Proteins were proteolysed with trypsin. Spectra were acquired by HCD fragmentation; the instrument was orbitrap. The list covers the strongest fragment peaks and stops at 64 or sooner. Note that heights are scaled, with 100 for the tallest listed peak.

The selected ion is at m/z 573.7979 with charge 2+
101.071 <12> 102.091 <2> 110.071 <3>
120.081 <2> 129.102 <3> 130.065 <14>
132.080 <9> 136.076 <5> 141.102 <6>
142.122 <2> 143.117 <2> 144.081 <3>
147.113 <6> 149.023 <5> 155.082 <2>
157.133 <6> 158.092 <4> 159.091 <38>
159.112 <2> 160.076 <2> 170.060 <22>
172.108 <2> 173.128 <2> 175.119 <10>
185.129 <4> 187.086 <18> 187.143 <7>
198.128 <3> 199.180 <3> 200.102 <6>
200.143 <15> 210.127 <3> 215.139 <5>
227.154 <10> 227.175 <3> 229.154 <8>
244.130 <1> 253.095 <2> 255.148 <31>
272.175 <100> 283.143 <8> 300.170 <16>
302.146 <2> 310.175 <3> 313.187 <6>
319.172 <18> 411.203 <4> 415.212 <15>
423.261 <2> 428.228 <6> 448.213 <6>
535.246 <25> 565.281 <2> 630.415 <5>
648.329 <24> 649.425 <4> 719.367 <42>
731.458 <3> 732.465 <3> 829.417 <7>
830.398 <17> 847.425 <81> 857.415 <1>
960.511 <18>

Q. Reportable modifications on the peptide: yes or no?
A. No.

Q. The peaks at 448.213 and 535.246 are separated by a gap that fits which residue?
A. Taking the difference yields 87.033, in agreement with serine (S), residue mass 87.032.

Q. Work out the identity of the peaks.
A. Imm-Q 101.071, AL-CO internal 157.133, y1-NH3 158.092, Imm-W 159.091, QA-CO internal 172.108, y1 175.119, AL internal 185.129, QA internal 200.102, a2 272.175, b2 300.170, y3-NH3 302.146, IQA internal 313.187, y3 319.172, b3-NH3 411.203, y8-H2O 2+ 415.212, b3 428.228, y4 448.213, y5 535.246, precursor-NH3 2+ 565.281, y6 648.329, y7 719.367, y8-H2O 829.417, y8-NH3 830.398, y8 847.425, y9 960.511

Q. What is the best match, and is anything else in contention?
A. WIQALSEGSR (confidence 0.99)